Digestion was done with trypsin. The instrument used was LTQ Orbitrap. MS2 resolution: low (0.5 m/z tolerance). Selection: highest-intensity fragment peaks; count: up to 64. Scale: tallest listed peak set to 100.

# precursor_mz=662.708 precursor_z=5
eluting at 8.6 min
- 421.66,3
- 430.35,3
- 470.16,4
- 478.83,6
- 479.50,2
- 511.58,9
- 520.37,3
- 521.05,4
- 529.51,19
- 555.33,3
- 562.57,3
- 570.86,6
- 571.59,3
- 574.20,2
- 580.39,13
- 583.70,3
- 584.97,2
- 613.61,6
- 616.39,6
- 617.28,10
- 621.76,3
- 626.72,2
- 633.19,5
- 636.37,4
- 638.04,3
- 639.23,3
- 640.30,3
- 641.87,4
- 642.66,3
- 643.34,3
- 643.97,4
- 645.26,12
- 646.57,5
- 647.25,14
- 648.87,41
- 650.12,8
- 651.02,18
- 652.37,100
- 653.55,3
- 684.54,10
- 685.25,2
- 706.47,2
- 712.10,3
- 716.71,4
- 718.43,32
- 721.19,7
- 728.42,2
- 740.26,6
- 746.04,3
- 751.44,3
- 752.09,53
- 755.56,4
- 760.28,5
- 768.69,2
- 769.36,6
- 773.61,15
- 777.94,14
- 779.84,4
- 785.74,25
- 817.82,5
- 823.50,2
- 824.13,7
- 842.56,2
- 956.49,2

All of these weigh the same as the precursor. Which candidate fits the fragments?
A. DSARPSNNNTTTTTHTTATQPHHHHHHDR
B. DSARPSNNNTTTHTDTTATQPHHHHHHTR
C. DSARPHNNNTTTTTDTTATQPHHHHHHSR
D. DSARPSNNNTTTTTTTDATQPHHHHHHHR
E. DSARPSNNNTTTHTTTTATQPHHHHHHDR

Candidate D. Matches among the b and y ions: 16 for A, 14 for B, 4 for C, 19 for D and 14 for E.

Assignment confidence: 99%
Peak labels: {"430.35": "b4", "529.51": "b10^2", "617.28": "y15^3", "651.02": "y16^3", "684.54": "y17^3", "718.43": "y18^3", "728.42": "b7", "752.09": "y19^3", "785.74": "y20^3", "956.49": "b9"}